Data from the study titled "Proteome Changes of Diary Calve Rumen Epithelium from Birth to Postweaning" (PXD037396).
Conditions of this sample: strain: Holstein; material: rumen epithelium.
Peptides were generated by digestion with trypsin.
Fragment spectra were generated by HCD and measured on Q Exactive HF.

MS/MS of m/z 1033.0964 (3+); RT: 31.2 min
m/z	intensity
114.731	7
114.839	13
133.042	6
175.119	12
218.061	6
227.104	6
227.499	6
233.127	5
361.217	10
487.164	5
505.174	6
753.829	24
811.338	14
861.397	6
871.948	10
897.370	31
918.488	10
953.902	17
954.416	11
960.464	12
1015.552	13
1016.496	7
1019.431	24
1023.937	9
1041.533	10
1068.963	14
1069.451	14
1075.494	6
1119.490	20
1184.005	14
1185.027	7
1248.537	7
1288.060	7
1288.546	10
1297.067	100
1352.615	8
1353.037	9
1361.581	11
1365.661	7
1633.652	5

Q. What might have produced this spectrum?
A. GTGC[+57.0215]EPEETVMIGDDC[+57.0215]RDDVGGAQNAGMR (prob. 99%)

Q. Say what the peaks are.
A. y24(2+) at 1297.07 | y17(2+) at 897.37 | y19(2+) at 1019.43 | y14(2+) at 753.83 | y21(2+) at 1119.49 | y18(2+) at 953.90 | y20(2+) at 1068.96 | y22(2+) at 1184.01 | y15(2+) at 811.34 | y10 at 960.46 | y1 at 175.12 | b13 at 1361.58 | y24-NH3(2+) at 1288.55 | y23(2+) at 1248.54 | y24-H2O(2+) at 1288.06 | y9 at 861.40 | int(GC[+57.0215]) at 218.06 | int(EP) at 227.10 | imm C(cam) at 133.04 | b5 at 505.17 | y11 at 1075.49 | b5-H2O at 487.16

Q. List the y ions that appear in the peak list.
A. y1, y9, y10, y11, y14, y15, y17, y18, y19, y20, y21, y22, y23 and y24.

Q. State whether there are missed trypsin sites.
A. Yes; the enzyme missed 1, after R17.

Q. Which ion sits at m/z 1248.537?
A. Assignment for m/z 1248.537: y23(2+), i.e. the last 23 residues (EETVMIGDDCRDDVGGAQNAGMR), charge 2+.